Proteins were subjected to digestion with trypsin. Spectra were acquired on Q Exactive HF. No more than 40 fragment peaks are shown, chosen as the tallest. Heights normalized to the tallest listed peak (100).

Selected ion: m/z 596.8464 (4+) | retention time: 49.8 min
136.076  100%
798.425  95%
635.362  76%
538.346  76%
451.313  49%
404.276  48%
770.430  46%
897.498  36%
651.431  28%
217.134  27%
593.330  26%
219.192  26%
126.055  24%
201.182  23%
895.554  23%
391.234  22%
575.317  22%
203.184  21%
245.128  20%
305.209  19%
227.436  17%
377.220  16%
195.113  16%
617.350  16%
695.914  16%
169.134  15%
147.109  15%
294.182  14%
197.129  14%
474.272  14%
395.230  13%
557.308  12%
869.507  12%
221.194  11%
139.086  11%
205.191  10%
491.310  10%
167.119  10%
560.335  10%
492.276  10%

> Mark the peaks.
451.313 y1 +K[iTRAQ8plex]
538.346 y2 +S
651.431 y3 +I
895.554 y5 +PF
695.914 y10(2+)
474.272 y15(4+)
404.276 b1 +[iTRAQ8plex]-V
491.310 b2 +S
635.362 b4 +SG
798.425 b5 +Y
897.498 b6 +V
391.234 y4-17(2+)
560.335 b3-18
617.350 b4-18
770.430 a5
167.119 internal PP-28
169.134 internal VP-28
195.113 internal PP
197.129 internal VP
217.134 internal PF-28
245.128 internal PF
294.182 internal VPP
395.230 internal PPVT
492.276 internal PPPVT
593.330 internal PPPVTT
136.076 imm. Y
305.209 intact tag

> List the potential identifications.
[iTRAQ8plex]-VSSGYVPPPVTTPFISK[iTRAQ8plex], 99%